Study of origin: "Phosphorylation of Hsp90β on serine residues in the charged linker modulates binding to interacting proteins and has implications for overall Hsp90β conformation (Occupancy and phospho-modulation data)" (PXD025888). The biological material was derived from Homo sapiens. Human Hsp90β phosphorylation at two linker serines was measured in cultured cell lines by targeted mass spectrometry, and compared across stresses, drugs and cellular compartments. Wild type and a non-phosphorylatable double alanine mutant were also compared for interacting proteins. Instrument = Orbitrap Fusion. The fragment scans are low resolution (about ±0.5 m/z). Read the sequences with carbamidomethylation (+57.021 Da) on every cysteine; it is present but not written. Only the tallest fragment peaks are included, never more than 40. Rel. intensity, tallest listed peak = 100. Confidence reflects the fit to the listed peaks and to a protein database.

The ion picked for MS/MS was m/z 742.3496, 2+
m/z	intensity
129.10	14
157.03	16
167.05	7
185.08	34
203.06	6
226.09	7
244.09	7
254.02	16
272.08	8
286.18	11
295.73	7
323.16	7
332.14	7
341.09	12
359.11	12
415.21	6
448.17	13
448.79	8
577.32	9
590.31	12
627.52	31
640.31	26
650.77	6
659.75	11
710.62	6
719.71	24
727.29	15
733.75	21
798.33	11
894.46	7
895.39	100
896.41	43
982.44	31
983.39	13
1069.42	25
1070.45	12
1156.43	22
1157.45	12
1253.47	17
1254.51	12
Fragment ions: 185.08 y1 +R[+10.0083] | 286.18 y2 +T | 640.31 y5 +PQE | 727.29 y6 +S | 798.33 y7 +A | 895.39 y8 +P | 448.17 y8^2+ | 982.44 y9 +S | 1156.43 y11 +SS | 1253.47 y12 +P | 627.52 y12^2+ | 167.05 y1-H2O | 203.06 a2 | 1069.42 y10 or b11 | 896.41 y8 13C | 983.39 y9 13C | 1157.45 y11 13C | 1254.51 y12 13C
Ranked matches: {"ETPSSSPASPQETR[+10.0083]": 0.99}
PTMs: a heavy SILAC label on R14
Calculated monoisotopic mass: 1482.6826 Da
Bond coverage: 9 of 13
Source protein: Sorbin and SH3 domain-containing protein 1 (SORBS1, Q9BX66)
Protein positions: 81-94
Neutral mass: 1482.685 Da
Order not fixed by the main ion series: E1-T2, P10-E12